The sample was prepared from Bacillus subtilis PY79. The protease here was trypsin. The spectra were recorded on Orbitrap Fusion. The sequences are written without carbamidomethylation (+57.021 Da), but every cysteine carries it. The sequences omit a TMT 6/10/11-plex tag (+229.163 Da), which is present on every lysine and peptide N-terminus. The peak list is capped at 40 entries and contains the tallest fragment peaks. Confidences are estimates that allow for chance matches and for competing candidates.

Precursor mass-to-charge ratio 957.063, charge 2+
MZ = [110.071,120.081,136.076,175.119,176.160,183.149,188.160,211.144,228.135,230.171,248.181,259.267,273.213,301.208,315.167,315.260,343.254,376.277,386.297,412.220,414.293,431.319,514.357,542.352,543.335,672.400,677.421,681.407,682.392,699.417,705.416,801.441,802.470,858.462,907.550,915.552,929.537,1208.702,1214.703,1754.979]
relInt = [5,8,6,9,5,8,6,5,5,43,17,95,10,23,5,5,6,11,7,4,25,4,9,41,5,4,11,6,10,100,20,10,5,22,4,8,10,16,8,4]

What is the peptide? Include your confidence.
1) ALQYPILADPLSNLR (strong, 90%)

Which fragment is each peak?
y6 699.42, intact tag 230.17, b3 542.35, b2 414.29, b1 301.21, b4 705.42, y11 1208.70, a4 677.42, y6-NH3 682.39, a1 273.21, a3 514.36, y1 175.12, int PI-CO 183.15, b6 915.55, b9 1214.70, a2 386.30, y6-H2O 681.41, imm. Y 136.08, b5 802.47, int PI 211.14, int NL 228.14, int LSN 315.17, int PLSN 412.22

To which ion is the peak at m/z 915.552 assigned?
The peak at m/z 915.552 is b6: the first 6 residues (ALQYPI), charge 1+.

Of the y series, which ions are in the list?
y1, y6 and y11.

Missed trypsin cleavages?
The peptide contains none.